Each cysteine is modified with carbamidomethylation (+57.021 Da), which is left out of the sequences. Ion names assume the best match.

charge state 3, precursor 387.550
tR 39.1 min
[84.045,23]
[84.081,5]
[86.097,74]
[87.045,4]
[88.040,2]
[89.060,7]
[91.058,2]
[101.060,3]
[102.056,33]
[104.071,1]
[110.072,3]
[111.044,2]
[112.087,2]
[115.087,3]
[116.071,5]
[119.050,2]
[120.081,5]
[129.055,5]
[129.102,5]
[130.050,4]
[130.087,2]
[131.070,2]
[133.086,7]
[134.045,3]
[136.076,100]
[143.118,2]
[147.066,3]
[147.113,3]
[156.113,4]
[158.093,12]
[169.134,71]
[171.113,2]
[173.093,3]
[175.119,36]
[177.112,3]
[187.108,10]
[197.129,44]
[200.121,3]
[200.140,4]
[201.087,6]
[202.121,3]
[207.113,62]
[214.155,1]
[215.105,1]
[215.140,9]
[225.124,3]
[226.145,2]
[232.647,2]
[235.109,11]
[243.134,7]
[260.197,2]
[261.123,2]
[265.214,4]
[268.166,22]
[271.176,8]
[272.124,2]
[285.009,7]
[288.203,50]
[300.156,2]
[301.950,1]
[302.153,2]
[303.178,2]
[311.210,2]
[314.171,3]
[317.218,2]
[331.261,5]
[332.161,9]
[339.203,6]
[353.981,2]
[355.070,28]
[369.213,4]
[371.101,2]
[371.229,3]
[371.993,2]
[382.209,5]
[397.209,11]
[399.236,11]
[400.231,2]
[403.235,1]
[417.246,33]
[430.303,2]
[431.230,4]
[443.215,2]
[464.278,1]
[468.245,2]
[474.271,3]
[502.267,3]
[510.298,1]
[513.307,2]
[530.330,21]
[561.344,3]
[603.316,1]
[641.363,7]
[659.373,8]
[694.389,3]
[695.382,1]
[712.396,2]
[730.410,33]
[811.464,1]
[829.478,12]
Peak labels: 175.119 y(1) +R | 288.203 y(2) +L | 417.246 y(3) +E | 530.330 y(4) +L | 659.373 y(5) +E | 730.410 y(6) +A | 829.478 y(7) +V | 235.109 b(2) +AY | 332.161 b(3) +P | 431.230 b(4) +V | 502.267 b(5) +A | 158.093 y(1)-NH3 | 271.176 y(2)-NH3 | 399.236 y(3)-H2O | 200.121 y(3)-H2O++ | 513.307 y(4)-NH3 | 641.363 y(5)-H2O | 712.396 y(6)-H2O | 811.464 y(7)-H2O | 207.113 a(2) | 403.235 a(4) | 474.271 a(5) | 143.118 int(VA-CO) | 169.134 int(PV-CO) | 171.113 int(VA) | 173.093 int(AE-CO) | 197.129 int(PV) | 201.087 int(AE) | 215.140 int(EL-CO) | 225.124 int(EL-H2O) | 243.134 int(EL) | 261.123 int(YP) | 268.166 int(PVA) | 300.156 int(VAE) | 314.171 int(AEL) | 397.209 int(PVAE) | 443.215 int(AELE) | 84.045 E-H2O immonium | 86.097 L/I immonium | 102.056 E immonium | 112.087 R-NH3 immonium | 136.076 Y immonium
Peptide: AYPVAELELR
Match probability: 99%
PTMs: none | Formula: C53H85N13O16 | Calculated mass: 1159.6237 Da | Cleavages seen: 8 of 9 | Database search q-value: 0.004 | Order not fixed by the main ion series: A1-Y2

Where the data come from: Protein cleavage by trypsin. Run on Q Exactive.